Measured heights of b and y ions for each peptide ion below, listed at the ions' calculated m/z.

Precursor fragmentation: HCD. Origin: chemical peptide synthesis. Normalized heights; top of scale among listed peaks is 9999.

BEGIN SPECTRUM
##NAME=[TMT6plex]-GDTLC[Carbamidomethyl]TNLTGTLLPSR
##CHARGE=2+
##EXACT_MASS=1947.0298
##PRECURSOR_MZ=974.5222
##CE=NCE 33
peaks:
  175.12 ... 3798 = y1
  262.15 ... 500 = y2
  287.19 ... 1700 = b1
  359.20 ... 6899 = y3
  402.22 ... 9999 = b2
  472.29 ... 2199 = y4
  503.27 ... 5200 = b3
  585.37 ... 1100 = y5
  616.35 ... 4699 = b4
  686.42 ... 700 = y6
  743.44 ... 2500 = y7
  776.38 ... 3798 = b5
  844.49 ... 2300 = y8
  877.43 ... 2099 = b6
  957.57 ... 1800 = y9
  991.47 ... 5400 = b7
  1071.62 ... 2199 = y10
  1104.56 ... 2900 = b8
  1172.66 ... 2700 = y11
  1205.60 ... 1300 = b9
  1262.62 ... 1100 = b10
  1332.69 ... 4199 = y12
  1363.67 ... 2099 = b11
  1445.78 ... 2300 = y13
  1476.76 ... 1500 = b12
  1546.83 ... 5097 = y14
  1589.84 ... 1200 = b13
  1661.85 ... 800 = y15
  1773.93 ... 1500 = b15
END SPECTRUM

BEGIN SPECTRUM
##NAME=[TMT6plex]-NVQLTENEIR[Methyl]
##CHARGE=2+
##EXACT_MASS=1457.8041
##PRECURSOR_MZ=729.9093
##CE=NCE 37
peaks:
  189.13 ... 8500 = y1
  302.22 ... 9999 = y2
  344.21 ... 8998 = b1
  431.26 ... 500 = y3
  443.28 ... 4499 = b2
  545.30 ... 2600 = y4
  571.34 ... 5800 = b3
  674.35 ... 600 = y5
  684.42 ... 3701 = b4
  775.39 ... 1700 = y6
  785.47 ... 2300 = b5
  888.48 ... 1899 = y7
  914.51 ... 2099 = b6
  1016.54 ... 2099 = y8
  1028.56 ... 1999 = b7
  1115.61 ... 1800 = y9
  1157.60 ... 3401 = b8
  1270.68 ... 500 = b9
END SPECTRUM

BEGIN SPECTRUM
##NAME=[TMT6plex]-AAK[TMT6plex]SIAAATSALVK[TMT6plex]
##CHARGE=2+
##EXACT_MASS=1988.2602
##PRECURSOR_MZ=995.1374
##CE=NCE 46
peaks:
  301.21 ... 3899 = b1
  372.24 ... 2600 = b2
  376.28 ... 9999 = y1
  475.34 ... 2600 = y2
  536.35 ... 2099 = b7 2+
  571.87 ... 1500 = b8 2+
  588.43 ... 1100 = y3
  622.39 ... 800 = b9 2+
  729.50 ... 3899 = b3
  816.53 ... 4099 = b4
  847.55 ... 700 = y6
  929.62 ... 1999 = b5
  1000.66 ... 1899 = b6
  1071.69 ... 1400 = b7
  1142.73 ... 700 = b8
END SPECTRUM

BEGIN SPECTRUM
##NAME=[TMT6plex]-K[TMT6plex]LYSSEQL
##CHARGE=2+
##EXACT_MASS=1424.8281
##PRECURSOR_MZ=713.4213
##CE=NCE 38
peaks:
  132.10 ... 300 = y1
  260.16 ... 800 = y2
  389.20 ... 100 = y3
  475.81 ... 3401 = b4 2+
  476.24 ... 100 = y4
  519.32 ... 3000 = b5 2+
  583.84 ... 9999 = b6 2+
  587.43 ... 1899 = b1
  647.87 ... 7201 = b7 2+
  700.51 ... 1000 = b2
  863.58 ... 1200 = b3
  950.61 ... 700 = b4
  1037.64 ... 700 = b5
  1166.68 ... 1600 = b6
  1294.74 ... 100 = b7
END SPECTRUM

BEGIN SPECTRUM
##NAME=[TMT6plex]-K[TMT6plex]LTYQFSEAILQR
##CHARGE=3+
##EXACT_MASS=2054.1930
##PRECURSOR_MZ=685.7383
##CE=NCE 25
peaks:
  175.12 ... 5000 = y1
  401.28 ... 5000 = b3 2+
  482.82 ... 5000 = b4 2+
  546.84 ... 9999 = b5 2+
  600.38 ... 5000 = y5
  620.38 ... 9999 = b6 2+
  663.89 ... 5000 = b7 2+
  728.42 ... 9999 = b8 2+
  763.93 ... 9999 = b9 2+
  816.46 ... 5000 = y7
  820.48 ... 9999 = b10 2+
  963.53 ... 5000 = y8
END SPECTRUM

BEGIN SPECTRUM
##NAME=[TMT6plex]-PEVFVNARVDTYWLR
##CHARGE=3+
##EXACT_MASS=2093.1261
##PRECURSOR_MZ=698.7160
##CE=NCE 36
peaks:
  175.12 ... 9999 = y1
  288.20 ... 1071 = y2
  456.27 ... 3571 = b2
  474.28 ... 714 = y3
  555.33 ... 4643 = b3
  571.83 ... 1428 = b8 2+
  590.32 ... 357 = y9 2+
  637.35 ... 714 = y4
  678.88 ... 4284 = b10 2+
  702.40 ... 5000 = b4
  729.40 ... 1786 = b11 2+
  738.39 ... 5712 = y5
  801.47 ... 1428 = b5
  810.93 ... 2500 = b12 2+
  819.94 ... 1071 = y13 2+
  853.42 ... 1786 = y6
  903.97 ... 1428 = b13 2+
  915.51 ... 714 = b6
  952.49 ... 1786 = y7
  960.51 ... 1786 = b14 2+
END SPECTRUM

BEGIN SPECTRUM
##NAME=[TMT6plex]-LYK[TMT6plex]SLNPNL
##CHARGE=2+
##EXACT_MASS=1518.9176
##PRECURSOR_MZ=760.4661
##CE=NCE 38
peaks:
  246.14 ... 900 = y2
  343.20 ... 2600 = y3
  343.25 ... 1700 = b1
  457.24 ... 200 = y4
  475.81 ... 2500 = b4 2+
  506.32 ... 900 = b2
  532.35 ... 2800 = b5 2+
  589.37 ... 9999 = b6 2+
  637.90 ... 1700 = b7 2+
  694.92 ... 2600 = b8 2+
  863.58 ... 700 = b3
  950.61 ... 1000 = b4
  1014.61 ... 300 = y7
  1063.69 ... 600 = b5
  1177.73 ... 2400 = b6
END SPECTRUM

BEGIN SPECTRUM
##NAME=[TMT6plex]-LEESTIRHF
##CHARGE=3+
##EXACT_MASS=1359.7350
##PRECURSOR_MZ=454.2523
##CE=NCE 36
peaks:
  166.09 ... 3300 = y1
  286.67 ... 400 = y4 2+
  303.15 ... 2300 = y2
  343.25 ... 5698 = b1
  459.25 ... 2400 = y3
  472.30 ... 9999 = b2
  529.81 ... 3100 = b7 2+
  572.33 ... 4099 = y4
  598.34 ... 700 = b8 2+
  601.34 ... 5898 = b3
  673.38 ... 3200 = y5
  688.37 ... 1999 = b4
  760.41 ... 2500 = y6
  789.42 ... 1600 = b5
  889.45 ... 400 = y7
  902.50 ... 800 = b6
  1018.50 ... 400 = y8
END SPECTRUM

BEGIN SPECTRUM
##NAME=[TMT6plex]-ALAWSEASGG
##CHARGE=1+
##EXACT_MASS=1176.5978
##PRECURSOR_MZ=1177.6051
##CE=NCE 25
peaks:
  301.21 ... 2099 = b1
  414.29 ... 4799 = b2
  420.17 ... 200 = y5
  485.33 ... 9999 = b3
  507.20 ... 200 = y6
  671.41 ... 8798 = b4
  693.28 ... 600 = y7
  758.44 ... 4799 = b5
  764.32 ... 300 = y8
  877.41 ... 400 = y9
  887.48 ... 8798 = b6
  958.52 ... 9501 = b7
  1045.55 ... 7001 = b8
  1102.57 ... 1999 = b9
END SPECTRUM

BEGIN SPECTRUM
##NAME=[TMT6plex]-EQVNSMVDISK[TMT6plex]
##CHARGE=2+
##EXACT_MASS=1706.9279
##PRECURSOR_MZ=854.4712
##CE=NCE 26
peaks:
  359.21 ... 3100 = b1
  376.28 ... 3300 = y1
  463.31 ... 3300 = y2
  487.27 ... 3501 = b2
  576.39 ... 9999 = y3
  586.34 ... 3200 = b3
  691.42 ... 3000 = y4
  700.38 ... 1800 = b4
  787.41 ... 1899 = b5
  790.49 ... 2400 = y5
  918.46 ... 2099 = b6
  921.53 ... 1800 = y6
  1008.56 ... 1899 = y7
  1017.52 ... 2700 = b7
  1122.60 ... 4299 = y8
  1132.55 ... 8598 = b8
  1221.67 ... 1600 = y9
  1245.63 ... 1999 = b9
  1332.67 ... 1500 = b10
  1349.73 ... 2099 = y10
END SPECTRUM